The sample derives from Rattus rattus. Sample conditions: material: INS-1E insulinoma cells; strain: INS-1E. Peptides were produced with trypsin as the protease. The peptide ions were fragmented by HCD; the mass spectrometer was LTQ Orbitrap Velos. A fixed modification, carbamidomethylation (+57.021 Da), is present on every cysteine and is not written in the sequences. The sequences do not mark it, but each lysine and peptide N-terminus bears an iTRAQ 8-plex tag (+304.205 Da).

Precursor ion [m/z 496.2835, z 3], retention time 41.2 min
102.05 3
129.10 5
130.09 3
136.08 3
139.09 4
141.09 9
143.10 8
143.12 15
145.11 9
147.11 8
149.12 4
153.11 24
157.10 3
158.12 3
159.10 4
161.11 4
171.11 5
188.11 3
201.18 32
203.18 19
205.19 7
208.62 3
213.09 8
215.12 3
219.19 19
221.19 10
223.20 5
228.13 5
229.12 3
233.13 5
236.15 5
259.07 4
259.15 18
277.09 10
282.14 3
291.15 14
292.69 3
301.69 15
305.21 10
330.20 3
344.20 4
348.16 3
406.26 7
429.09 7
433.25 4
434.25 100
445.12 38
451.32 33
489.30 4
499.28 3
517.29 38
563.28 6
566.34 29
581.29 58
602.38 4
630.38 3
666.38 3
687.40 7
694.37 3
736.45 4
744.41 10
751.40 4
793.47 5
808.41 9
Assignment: EM[Oxidation]AVREK [doubtful]; or M[Oxidation]EINVEK [doubtful]
Measured neutral mass: 1485.829 Da
Peaks accounted for for the first candidate:
mz,ion
102.05,immonium E
305.21,whole tag
406.26,a1
434.25,b1
451.32,y1
517.29,b2-CH4SO
563.28,b2-H2O
581.29,b2
687.40,b4-CH4SO
751.40,b4